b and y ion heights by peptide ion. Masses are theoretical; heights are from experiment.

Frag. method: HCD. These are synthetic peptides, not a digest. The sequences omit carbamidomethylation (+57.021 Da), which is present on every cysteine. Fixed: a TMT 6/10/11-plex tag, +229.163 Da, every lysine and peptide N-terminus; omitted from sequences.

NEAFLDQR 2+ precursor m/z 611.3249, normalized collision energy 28
175.119, 5 y1
303.178, 100 y2
344.213, 3 b1
473.256, 5 b2
544.293, 4 b3
691.361, 5 b4
749.394, 3 y6
804.445, 4 b5
919.472, 51 b6
1047.531, 1 b7

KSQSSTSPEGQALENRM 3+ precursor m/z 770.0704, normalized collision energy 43
150.058, 3 y1
294.218, 22 b1++
306.159, 18 y2
337.734, 23 b2++
401.763, 63 b3++
420.202, 100 y3
445.279, 77 b4++
488.795, 89 b5++
539.319, 56 b6++
549.245, 23 y4
582.835, 86 b7++
587.428, 31 b1
662.329, 24 y5
674.460, 9 b2
695.883, 28 b9++
724.393, 18 b10++
733.366, 33 y6
788.423, 24 b11++
802.519, 10 b3
823.941, 6 b12++
861.425, 6 y7
889.551, 10 b4
918.446, 56 y8
976.583, 8 b5
1047.489, 23 y9
1077.630, 8 b6
1144.542, 42 y10
1164.662, 10 b7
1231.574, 13 y11
1332.621, 5 y12
1419.653, 5 y13
1506.685, 4 y14

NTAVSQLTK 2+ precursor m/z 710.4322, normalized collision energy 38
344.213, 63 b1
376.276, 79 y1
445.261, 56 b2
477.323, 63 y2
488.305, 20 y7++
516.298, 100 b3
590.407, 42 y3
615.366, 80 b4
702.398, 57 b5
718.466, 25 y4
805.498, 79 y5
830.457, 44 b6
904.567, 33 y6
943.541, 27 b7
975.604, 21 y7
1044.589, 13 b8
1076.651, 20 y8

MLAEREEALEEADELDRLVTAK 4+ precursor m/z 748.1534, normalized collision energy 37
361.211, 15 b1
376.276, 26 y1
415.741, 17 b5++
447.313, 23 y2
458.811, 87 y6++
474.295, 11 b2
480.263, 6 b6++
516.324, 5 y7++
544.784, 28 b7++
548.361, 55 y3
572.866, 30 y8++
580.303, 11 b8++
636.845, 12 b9++
637.388, 100 y9++
647.429, 29 y4
674.374, 21 b4
694.901, 10 y10++
701.366, 28 b10++
730.420, 35 y11++
744.034, 11 b17+++
760.513, 27 y5
765.887, 29 b11++
772.746, 12 y18+++
781.728, 3 b18+++
794.941, 31 y12++
801.406, 13 b12++
814.751, 3 b19+++
839.440, 3 y20+++
848.434, 2 b20+++
858.919, 78 b13++
916.004, 19 y14++
923.441, 32 b14++
951.523, 22 y15++
979.983, 7 b15++
1016.044, 5 y16++
1037.496, 26 b16++
1080.565, 11 y17++
1159.598, 2 b8

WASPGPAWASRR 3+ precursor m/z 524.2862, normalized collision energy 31
166.114, 2 y2++
175.119, 49 y1
245.148, 5 y4++
331.220, 1 y2
338.188, 17 y5++
416.250, 12 b1
418.252, 13 y3
422.233, 29 y7++
450.744, 4 y8++
487.287, 21 b2
489.289, 25 y4
499.270, 29 y9++
542.786, 12 y10++
574.319, 56 b3
578.305, 29 y11++
675.369, 19 y5
698.870, 48 b11++
728.393, 100 b5
746.406, 13 y6
843.458, 5 y7
896.483, 38 b7
900.480, 5 y8
997.533, 3 y9
1082.562, 2 b8

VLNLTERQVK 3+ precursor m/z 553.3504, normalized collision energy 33
329.239, 45 b1
376.276, 100 y1
380.256, 82 y4++
442.323, 18 b2
475.344, 45 y2
528.324, 73 b7++
551.843, 9 y7++
556.366, 64 b3
592.353, 18 b8++
603.403, 73 y3
608.864, 27 y8++
641.888, 18 b9++
665.406, 91 y9++
669.450, 36 b4
770.497, 18 b5
899.540, 27 b6

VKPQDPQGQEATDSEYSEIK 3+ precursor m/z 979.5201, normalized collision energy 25
329.239, 2 b1
343.752, 4 b2++
376.276, 10 y1
489.360, 6 y2
513.821, 100 b5++
618.402, 4 y3
626.377, 6 b7++
654.887, 2 b8++
686.497, 5 b2
705.434, 10 y4
718.917, 10 b9++
783.438, 18 b10++
818.957, 16 b11++
843.407, 1 y13++
868.498, 12 y5
869.480, 12 b12++
911.608, 1 b4
926.994, 21 b13++
955.963, 10 y15++
970.510, 9 b14++
997.540, 4 y6
1013.476, 1 y16++
1026.635, 13 b5
1035.031, 15 b15++
1084.572, 14 y7
1116.563, 10 b16++
1126.032, 5 y18++
1160.079, 4 b17++
1199.599, 8 y8
1224.600, 7 b18++
1251.746, 3 b7
1281.142, 8 b19++
1300.647, 8 y9
1304.661, 2 y19++
1371.684, 6 y10
1500.727, 3 y11
1685.807, 1 y13
1910.918, 9 y15

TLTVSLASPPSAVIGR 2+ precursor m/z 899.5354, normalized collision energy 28
175.119, 12 y1
232.140, 12 y2
331.218, 40 b1
345.224, 9 y3
444.293, 52 y4
545.350, 56 b3
644.418, 71 b4
699.415, 8 y7
731.450, 37 b5
796.468, 100 y8
844.534, 41 b6
883.500, 76 y9
915.571, 76 b7
954.537, 67 y10
1002.603, 89 b8
1067.621, 24 y11
1154.653, 73 y12
1253.721, 26 y13
1354.778, 30 b12
1453.846, 5 b13
1467.853, 16 y15

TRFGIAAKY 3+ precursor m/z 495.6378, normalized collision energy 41
182.081, 20 y1
244.163, 33 b2++
331.218, 7 b1
346.208, 16 b4++
402.750, 13 b5++
438.269, 20 b6++
473.787, 11 b7++
539.339, 62 y2
610.376, 71 y3
681.413, 100 y4
691.409, 13 b4
794.497, 7 y5
804.493, 16 b5
851.519, 18 y6
875.530, 22 b6
946.567, 44 b7
998.587, 16 y7

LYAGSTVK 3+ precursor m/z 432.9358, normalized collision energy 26
238.176, 5 y2++
288.700, 5 y3++
376.276, 100 y1
475.344, 64 y2
506.318, 58 b2
576.392, 36 y3
577.355, 12 b3
634.376, 18 b4
663.424, 18 y4
720.445, 10 y5
721.408, 8 b5
791.482, 5 y6
822.456, 2 b6

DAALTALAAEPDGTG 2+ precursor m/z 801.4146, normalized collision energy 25
349.135, 1 y4
446.188, 100 y5
487.271, 3 b3
575.231, 7 y6
600.355, 6 b4
646.268, 2 y7
701.403, 6 b5
717.305, 3 y8
772.440, 18 b6
830.389, 1 y9
885.524, 25 b7
956.561, 27 b8
1027.599, 25 b9
1156.641, 77 b10